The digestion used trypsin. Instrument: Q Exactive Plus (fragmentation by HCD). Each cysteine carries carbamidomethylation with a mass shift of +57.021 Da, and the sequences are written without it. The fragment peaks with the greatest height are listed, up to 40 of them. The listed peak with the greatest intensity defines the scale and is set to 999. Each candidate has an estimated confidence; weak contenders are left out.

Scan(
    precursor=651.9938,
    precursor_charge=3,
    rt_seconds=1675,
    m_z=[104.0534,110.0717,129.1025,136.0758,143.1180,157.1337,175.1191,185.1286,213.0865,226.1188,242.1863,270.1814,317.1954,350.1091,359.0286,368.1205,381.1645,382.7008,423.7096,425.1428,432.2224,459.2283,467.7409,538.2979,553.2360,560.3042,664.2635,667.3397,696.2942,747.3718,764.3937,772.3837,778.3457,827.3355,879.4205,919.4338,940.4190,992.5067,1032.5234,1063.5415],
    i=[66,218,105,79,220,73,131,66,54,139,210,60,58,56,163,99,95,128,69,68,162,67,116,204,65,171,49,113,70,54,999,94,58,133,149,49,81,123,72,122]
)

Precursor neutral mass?
1952.960 Da, found by subtracting 1.00728 from the m/z and multiplying the difference by 3.

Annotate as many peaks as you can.
175.12 [y1], 538.30 [y4], 667.34 [y5], 764.39 [y6], 382.70 [y6 2+], 879.42 [y7], 992.51 [y8], 1063.54 [y9], 368.12 [b3], 425.14 [b4], 553.24 [b5], 778.35 [b7], 747.37 [y6-NH3], 350.11 [b3-H2O], 381.16 [b7-NH3 2+], 157.13 [internal IA-CO], 185.13 [internal IA], 213.09 [internal DP], 226.12 [internal PQ], 110.07 [imm(H)], 136.08 [imm(Y)]

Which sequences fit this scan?
DDHGKPQIALDPESLYR
Conf.: 99%

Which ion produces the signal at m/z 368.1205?
What appears at m/z 368.1205 is b3, namely the first 3 residues (DDH), charge 1+.